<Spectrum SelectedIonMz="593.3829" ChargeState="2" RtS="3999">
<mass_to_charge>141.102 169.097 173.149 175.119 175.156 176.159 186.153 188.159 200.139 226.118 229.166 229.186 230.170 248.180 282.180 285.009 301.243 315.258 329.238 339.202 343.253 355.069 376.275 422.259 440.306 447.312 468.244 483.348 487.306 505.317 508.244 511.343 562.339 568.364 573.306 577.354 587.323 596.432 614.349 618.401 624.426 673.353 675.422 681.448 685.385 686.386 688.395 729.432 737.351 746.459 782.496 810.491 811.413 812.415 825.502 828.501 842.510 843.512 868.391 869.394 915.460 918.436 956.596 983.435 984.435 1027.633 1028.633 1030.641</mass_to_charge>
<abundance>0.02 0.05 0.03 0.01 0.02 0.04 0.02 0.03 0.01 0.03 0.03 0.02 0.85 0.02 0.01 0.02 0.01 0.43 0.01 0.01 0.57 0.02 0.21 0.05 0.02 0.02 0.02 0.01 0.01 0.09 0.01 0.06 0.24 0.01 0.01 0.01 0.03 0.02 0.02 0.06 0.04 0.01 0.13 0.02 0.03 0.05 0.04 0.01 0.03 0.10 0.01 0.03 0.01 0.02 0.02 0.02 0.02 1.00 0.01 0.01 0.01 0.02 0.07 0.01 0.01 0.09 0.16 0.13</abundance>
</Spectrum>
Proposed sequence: [TMT6plex]-LPAIGEK[TMT6plex] - almost certain
Molecular formula: C49[13C]8H98N10[15N]2O14
Calculated monoisotopic mass: 1184.7535 Da
Precursor mass error: -1.9 ppm
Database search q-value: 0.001
Species: Drosophila melanogaster
Measured neutral mass: 1184.751 Da
Residues whose order the peaks leave open: none
Annotated peaks: y1 376.28, y2 505.32, y3 562.34, y4 675.42, y5 746.46, y6 843.51, y6++ 422.26, b1 343.25, b2 440.31, b3 511.34, b4 624.43, b5 681.45, b6 810.49, y2-H2O 487.31, y5-NH3 729.43, y6-H2O 825.50, a1 315.26, a3 483.35, a4 596.43, a6 782.50, internal PA-CO 141.10, internal PA 169.10, internal PAI 282.18, internal PAIG 339.20, internal PAIGE 468.24, whole tag 230.17

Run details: The biological material was derived from Drosophila melanogaster. Sample conditions: run type: fraction series; strain: w1118; material: thorax (skeletal muscle), male; mixed conditions: age 1 week and 8 weeks; fraction: 2. Peptides were generated by digestion with trypsin. The measurements used Orbitrap Fusion as the mass spectrometer and HCD for fragmentation.